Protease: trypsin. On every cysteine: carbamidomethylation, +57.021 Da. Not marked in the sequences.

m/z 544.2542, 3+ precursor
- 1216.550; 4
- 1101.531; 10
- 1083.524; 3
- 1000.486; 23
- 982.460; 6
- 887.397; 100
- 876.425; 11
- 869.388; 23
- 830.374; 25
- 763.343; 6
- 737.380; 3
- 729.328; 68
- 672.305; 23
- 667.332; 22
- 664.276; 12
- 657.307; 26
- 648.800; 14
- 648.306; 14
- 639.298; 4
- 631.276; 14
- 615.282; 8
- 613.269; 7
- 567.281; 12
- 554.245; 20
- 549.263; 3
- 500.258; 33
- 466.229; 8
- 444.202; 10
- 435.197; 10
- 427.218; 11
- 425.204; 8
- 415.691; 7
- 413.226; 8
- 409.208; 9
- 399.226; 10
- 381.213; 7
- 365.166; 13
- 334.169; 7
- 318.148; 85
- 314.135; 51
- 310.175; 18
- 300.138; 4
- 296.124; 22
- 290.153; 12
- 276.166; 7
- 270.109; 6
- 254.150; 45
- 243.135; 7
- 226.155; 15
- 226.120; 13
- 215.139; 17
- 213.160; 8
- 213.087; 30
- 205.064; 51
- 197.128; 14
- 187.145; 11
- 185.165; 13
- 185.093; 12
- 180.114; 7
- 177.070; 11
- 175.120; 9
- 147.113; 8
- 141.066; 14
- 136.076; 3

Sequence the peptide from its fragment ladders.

Precursor m/z 544.2542, charge 3+, neutral mass 1629.741 Da.

In the y series, reading runs from the C-terminus and begins at water plus a proton (19.018):
y1 175.120: +156.102 = R
y2 276.166: +101.046 = T
y3 413.226: +137.060 = H
y4 500.258: +87.032 = S
y5 615.282: +115.024 = D
y6 672.305: +57.023 = G
y7 729.328: +57.023 = G
y8 830.374: +101.046 = T
y9 887.397: +57.023 = G
y10 1000.486: +113.089 = L/I
y11 1101.531: +101.045 = T
y12 1216.550: +115.019 = D
Final y -> MH+: 414.20 = an unresolved gap

b-ion ladder, read starting at the N-terminus, from a single proton (1.007):
b2 205.064: +204.057 = perhaps G + M(+15.99) (order unknown)
b3 318.148: +113.084 = L/I
b 631.276: +313.128 = an unresolved gap

Between the cleavages of b 318.148 and y 1216.550, by the precursor mass: 97.06 = P

Putting the steps together: <204.057>LPDTLGTGGDSHTR. This is not a full sequence. Read L as L or I.

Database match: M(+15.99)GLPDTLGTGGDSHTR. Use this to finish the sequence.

The gap of 204.057 is M(+15.99)G, calculated 204.057.
Whole peptide: calculated 1629.742 Da, measured 1629.741.

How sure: 99%
Interpreted peaks: b2-CH4SO at 141.066 | y1 at 175.120 | a2 at 177.070 | int PD-CO at 185.093 | int TL-CO at 187.145 | int TL-H2O at 197.128 | b2 at 205.064 | int PD at 213.087 | int TL at 215.139 | b3-CH4SO at 254.150 | y2 at 276.166 | a3 at 290.153 | int PDT-H2O at 296.124 | b3-H2O at 300.138 | int PDT at 314.135 | b3 at 318.148 | y7(2+) at 365.166 | y3 at 413.226 | y8(2+) at 415.691 | int LPDT at 427.218 | y9-H2O(2+) at 435.197 | y9(2+) at 444.202 | b5-CH4SO at 466.229 | y4 at 500.258 | b6-CH4SO at 567.281 | b6-H2O at 613.269 | y5 at 615.282 | b6 at 631.276 | y13-H2O(2+) at 648.306 | y13-NH3(2+) at 648.800 | y13(2+) at 657.307 | y6 at 672.305 | y7 at 729.328 | b8-CH4SO at 737.380 | y8 at 830.374 | y9-H2O at 869.388 | y9 at 887.397 | y10 at 1000.486 | y11-H2O at 1083.524 | y11 at 1101.531 | y12 at 1216.550